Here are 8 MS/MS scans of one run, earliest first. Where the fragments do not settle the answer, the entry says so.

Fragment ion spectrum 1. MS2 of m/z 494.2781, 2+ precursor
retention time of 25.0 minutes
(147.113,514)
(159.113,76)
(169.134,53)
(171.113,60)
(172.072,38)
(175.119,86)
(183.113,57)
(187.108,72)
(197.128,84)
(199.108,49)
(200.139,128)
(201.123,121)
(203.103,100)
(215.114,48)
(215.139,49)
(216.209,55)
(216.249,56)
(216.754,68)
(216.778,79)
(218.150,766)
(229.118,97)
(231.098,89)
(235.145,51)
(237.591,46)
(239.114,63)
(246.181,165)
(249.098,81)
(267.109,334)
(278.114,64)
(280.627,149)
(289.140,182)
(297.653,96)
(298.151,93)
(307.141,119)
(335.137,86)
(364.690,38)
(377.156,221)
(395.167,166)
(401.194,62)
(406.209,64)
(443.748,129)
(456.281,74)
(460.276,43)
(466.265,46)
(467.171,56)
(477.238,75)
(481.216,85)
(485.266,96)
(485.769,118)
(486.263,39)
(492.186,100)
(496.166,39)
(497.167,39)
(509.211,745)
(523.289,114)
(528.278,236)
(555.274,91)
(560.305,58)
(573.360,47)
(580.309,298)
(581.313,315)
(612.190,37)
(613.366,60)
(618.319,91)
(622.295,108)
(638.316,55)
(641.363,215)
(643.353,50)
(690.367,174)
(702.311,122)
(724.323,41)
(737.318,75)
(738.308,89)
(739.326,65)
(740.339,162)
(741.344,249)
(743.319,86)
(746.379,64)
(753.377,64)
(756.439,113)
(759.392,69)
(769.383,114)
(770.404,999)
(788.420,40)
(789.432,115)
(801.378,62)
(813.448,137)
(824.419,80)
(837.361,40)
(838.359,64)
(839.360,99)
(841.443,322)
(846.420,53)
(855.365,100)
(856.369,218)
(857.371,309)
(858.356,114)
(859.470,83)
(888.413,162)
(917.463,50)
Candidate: RLEELEAK
Reliability: 45%
Observed mass: 986.542 Da
Identified fragments: {"y1": 147.113, "y2-H2O": 200.139, "y2-NH3": 201.123, "y2": 218.150, "y4": 460.276, "precursor-NH3 2+": 485.769, "b4": 528.278, "a5": 613.366, "b5": 641.363, "b6-NH3": 753.377, "b6": 770.404, "a7": 813.448, "b7-NH3": 824.419, "b7": 841.443}
Likely co-fragmented peptide: HEQNIDC[+57.0215]GGGYVK/3 at m/z 492.89, with y2 246.181, b2 267.109, b3 395.167, y4 466.265, b4 509.211, y5 523.289, y6 580.309, b5 622.295, b6 737.318, y7 740.339, y8 855.365

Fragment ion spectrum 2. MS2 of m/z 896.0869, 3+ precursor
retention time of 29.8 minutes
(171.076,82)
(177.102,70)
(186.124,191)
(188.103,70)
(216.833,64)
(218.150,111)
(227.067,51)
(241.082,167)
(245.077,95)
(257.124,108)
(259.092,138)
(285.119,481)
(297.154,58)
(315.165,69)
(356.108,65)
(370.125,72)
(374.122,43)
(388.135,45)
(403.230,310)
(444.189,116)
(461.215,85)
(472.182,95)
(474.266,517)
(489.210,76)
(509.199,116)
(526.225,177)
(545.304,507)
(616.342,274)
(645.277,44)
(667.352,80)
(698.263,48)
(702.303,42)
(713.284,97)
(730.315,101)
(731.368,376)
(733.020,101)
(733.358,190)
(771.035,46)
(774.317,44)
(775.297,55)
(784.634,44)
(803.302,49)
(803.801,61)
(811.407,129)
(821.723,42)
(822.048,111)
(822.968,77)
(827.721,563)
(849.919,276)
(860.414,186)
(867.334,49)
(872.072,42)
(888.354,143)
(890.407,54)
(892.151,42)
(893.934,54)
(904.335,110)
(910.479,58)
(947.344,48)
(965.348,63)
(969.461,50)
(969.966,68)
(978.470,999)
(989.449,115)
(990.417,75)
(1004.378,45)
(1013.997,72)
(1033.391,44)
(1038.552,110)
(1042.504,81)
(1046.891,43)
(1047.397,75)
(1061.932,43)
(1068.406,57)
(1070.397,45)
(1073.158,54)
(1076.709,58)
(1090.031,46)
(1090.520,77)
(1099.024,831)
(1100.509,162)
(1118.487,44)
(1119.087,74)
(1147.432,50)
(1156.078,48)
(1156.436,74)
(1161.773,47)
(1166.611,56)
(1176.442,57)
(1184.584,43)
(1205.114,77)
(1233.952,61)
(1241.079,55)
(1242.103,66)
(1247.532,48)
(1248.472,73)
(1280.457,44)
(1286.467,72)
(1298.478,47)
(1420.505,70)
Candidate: no peptide assigned
Observed mass: 2685.239 Da

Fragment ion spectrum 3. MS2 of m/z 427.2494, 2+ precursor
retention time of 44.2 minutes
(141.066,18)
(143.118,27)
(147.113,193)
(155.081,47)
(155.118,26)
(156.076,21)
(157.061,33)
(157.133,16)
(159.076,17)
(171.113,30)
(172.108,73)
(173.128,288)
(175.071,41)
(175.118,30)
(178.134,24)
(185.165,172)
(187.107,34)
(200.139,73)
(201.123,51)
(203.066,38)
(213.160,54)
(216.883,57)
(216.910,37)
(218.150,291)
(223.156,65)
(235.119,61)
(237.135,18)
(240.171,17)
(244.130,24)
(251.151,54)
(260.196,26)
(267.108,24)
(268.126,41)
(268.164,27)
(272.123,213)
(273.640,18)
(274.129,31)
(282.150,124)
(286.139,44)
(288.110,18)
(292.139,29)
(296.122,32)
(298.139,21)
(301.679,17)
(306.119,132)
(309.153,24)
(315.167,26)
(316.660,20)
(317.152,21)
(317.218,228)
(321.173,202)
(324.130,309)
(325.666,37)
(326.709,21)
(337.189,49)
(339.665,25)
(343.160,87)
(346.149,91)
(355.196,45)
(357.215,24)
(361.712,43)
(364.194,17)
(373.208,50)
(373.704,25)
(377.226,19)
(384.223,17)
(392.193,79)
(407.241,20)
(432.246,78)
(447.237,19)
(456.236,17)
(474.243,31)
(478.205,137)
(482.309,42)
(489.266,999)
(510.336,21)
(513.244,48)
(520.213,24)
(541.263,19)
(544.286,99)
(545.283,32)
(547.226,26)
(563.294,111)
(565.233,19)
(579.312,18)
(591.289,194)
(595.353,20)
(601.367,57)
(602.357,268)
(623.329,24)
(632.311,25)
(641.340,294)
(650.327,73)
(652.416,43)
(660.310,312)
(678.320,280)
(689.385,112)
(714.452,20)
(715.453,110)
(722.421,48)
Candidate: unknown
Observed mass: 852.484 Da
Several fragments fit a peptide of similar m/z: GEHPGLSIGDVAK/3 at m/z 427.23, with y1 147.113, y2 218.150, y3 317.218, b3 324.130, y4 432.246, b5 478.205, y5 489.266, b6 591.289, b7 678.320, y7 689.385

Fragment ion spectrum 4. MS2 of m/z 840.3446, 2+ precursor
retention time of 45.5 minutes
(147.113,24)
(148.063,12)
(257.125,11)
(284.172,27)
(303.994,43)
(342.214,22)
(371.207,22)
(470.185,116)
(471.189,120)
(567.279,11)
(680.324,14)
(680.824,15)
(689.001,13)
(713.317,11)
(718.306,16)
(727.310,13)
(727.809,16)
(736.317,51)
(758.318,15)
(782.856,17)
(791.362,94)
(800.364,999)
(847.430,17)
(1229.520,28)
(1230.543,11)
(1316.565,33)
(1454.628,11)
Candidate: no reliable match
Observed mass: 1678.675 Da

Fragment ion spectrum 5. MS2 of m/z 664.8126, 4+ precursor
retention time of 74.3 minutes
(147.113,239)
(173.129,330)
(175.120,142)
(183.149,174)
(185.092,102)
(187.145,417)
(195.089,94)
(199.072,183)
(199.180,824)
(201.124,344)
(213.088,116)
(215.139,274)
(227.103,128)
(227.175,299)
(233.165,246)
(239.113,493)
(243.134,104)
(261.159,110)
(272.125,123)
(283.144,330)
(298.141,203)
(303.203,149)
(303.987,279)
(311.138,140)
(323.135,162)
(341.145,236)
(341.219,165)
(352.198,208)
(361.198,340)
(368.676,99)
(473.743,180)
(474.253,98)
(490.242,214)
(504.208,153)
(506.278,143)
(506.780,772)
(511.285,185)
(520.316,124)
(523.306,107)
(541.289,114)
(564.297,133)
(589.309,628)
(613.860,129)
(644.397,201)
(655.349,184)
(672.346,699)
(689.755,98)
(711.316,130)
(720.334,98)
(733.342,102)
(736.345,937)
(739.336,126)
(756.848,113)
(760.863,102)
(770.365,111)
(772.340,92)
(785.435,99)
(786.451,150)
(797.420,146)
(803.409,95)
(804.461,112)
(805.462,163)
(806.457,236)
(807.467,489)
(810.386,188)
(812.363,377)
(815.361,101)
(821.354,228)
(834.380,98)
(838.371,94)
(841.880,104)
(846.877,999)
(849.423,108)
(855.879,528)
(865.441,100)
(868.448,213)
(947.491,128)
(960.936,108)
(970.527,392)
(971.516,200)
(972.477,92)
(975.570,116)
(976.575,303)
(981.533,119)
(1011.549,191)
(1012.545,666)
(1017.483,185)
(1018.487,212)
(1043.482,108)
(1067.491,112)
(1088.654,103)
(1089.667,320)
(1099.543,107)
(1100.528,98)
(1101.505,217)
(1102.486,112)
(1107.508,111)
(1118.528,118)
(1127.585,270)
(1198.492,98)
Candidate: GDVYTC[+57.0215]HVEHPSLQSPIM[+15.9949]VEWR
Reliability: 90%
Source protein: MHC class II antigen (BLA-DQB, Q3ZC29)
Observed mass: 2655.221 Da
Identified fragments: {"y1": 175.120, "b3": 272.125, "y2": 361.198, "y5 2+": 368.676, "y7 2+": 473.743, "y3": 490.242, "y4": 589.309, "y11-H2O 2+": 672.346, "y5": 736.345, "b13-H2O 2+": 739.336, "y6-CH4SO": 785.435, "b14 2+": 812.363, "b15-H2O 2+": 846.877, "y6": 849.423, "b15 2+": 855.879, "b17 2+": 960.936, "y16-NH3 2+": 972.477, "b10": 1198.492}

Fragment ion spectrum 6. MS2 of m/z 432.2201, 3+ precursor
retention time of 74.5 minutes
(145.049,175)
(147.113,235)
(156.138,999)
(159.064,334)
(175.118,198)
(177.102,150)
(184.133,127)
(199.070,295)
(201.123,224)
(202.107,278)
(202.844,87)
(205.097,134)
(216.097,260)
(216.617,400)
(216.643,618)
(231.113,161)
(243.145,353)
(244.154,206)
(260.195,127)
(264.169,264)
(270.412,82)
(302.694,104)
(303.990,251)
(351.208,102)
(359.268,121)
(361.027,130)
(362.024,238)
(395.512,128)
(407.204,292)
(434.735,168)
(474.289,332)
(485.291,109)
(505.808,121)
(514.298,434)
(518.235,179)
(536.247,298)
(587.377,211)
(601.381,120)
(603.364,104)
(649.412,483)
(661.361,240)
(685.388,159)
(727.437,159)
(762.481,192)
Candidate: not identified
Observed mass: 1293.638 Da

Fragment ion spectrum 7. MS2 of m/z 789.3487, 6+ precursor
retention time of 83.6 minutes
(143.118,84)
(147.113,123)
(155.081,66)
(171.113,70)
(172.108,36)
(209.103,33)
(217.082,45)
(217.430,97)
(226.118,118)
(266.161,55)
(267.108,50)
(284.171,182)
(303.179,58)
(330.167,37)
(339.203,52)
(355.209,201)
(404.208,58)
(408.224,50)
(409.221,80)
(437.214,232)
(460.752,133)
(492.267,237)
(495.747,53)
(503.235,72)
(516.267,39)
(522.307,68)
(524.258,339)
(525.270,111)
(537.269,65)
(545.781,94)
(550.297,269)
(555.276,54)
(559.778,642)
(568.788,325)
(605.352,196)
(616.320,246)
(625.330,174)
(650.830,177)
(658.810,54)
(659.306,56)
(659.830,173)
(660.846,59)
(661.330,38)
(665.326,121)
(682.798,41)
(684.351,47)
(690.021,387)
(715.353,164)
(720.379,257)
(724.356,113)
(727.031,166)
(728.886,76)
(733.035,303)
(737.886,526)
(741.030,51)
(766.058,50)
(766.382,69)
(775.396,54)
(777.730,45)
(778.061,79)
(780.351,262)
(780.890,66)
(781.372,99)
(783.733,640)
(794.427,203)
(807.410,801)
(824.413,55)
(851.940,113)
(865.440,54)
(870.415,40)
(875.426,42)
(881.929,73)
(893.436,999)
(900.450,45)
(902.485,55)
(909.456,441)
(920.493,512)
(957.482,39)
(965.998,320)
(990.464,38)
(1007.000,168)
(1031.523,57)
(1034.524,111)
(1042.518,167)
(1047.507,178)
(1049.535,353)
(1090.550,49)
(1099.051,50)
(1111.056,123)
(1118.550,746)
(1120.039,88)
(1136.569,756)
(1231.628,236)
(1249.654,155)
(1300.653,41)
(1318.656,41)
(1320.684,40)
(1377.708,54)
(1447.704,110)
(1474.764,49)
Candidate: unassigned
Observed mass: 4730.049 Da

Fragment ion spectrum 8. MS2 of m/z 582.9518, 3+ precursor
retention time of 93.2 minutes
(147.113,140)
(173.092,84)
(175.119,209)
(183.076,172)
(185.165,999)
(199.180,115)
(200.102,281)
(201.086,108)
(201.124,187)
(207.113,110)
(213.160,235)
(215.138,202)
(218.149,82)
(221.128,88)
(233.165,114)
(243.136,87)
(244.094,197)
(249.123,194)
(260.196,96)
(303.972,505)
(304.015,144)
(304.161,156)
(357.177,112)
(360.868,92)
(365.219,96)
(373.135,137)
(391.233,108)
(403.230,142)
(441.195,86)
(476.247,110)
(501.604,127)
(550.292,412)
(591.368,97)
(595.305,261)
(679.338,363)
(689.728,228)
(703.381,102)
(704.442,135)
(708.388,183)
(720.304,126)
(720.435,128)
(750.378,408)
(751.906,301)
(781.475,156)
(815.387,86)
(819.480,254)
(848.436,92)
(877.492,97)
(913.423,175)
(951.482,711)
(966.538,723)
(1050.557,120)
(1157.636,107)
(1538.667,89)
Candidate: unknown
Observed mass: 1745.834 Da

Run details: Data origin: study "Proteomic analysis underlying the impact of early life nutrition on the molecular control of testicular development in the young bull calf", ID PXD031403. The sample was sourced from Bos taurus. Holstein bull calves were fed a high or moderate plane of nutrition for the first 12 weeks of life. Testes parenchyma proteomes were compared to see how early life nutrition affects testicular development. Sample details: material: testes parenchyma. Protease for the digest: trypsin. Fragmentation was carried out by HCD, with Q Exactive as the instrument.